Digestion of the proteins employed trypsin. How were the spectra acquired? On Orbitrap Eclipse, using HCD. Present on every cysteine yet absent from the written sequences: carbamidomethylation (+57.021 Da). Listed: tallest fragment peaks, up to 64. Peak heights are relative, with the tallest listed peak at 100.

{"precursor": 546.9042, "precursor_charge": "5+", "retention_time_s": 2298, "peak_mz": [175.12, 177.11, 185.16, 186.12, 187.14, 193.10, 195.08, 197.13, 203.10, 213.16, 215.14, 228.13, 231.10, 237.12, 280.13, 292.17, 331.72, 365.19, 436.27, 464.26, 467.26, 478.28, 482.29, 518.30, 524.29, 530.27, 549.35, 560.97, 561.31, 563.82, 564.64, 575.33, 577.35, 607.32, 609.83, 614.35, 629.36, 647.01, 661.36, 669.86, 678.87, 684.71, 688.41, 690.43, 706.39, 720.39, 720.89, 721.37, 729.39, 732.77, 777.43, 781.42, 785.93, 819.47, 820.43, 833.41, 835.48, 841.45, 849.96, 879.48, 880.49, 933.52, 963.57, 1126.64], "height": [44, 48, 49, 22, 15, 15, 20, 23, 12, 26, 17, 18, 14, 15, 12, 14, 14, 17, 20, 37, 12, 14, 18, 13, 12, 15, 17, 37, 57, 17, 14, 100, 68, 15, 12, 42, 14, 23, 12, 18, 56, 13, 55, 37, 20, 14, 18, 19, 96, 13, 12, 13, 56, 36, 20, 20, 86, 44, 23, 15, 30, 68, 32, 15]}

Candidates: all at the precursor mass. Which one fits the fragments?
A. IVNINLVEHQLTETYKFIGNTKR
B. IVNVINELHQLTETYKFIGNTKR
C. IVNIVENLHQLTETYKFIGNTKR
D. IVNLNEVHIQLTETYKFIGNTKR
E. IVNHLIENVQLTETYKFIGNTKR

Best fit: E
Counting the matched b and y ions gives 16 for A, 16 for B, 16 for C, 16 for D and 22 for E.

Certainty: 99%
Interpreted peaks: 175.12 y_1, 185.16 a_2, 187.14 internal-LT-CO, 197.13 internal-LT-H2O, 203.10 internal-TE-CO, 213.16 b_2, 215.14 internal-LT, 228.13 internal-VQ, 231.10 internal-TE, 292.17 internal-YK, 365.19 internal-NHL, 436.27 a_4, 464.26 b_4, 467.26 b_8 2+, 478.28 internal-NHLI, 482.29 y_8 2+, 518.30 y_4, 524.29 y_13 3+, 549.35 a_5, 563.82 y_9 2+, 575.33 y_5, 577.35 b_5, 614.35 y_10 2+, 669.86 y_11-H2O 2+, 678.87 y_11 2+, 688.41 y_6, 690.43 b_6, 720.39 y_12-H2O 2+, 720.89 y_12-H2O 2+ M+1, 729.39 y_12 2+, 785.93 y_13 2+, 819.47 b_7, 835.48 y_7, 841.45 y_14-NH3 2+, 849.96 y_14 2+, 933.52 b_8, 963.57 y_8, 1126.64 y_9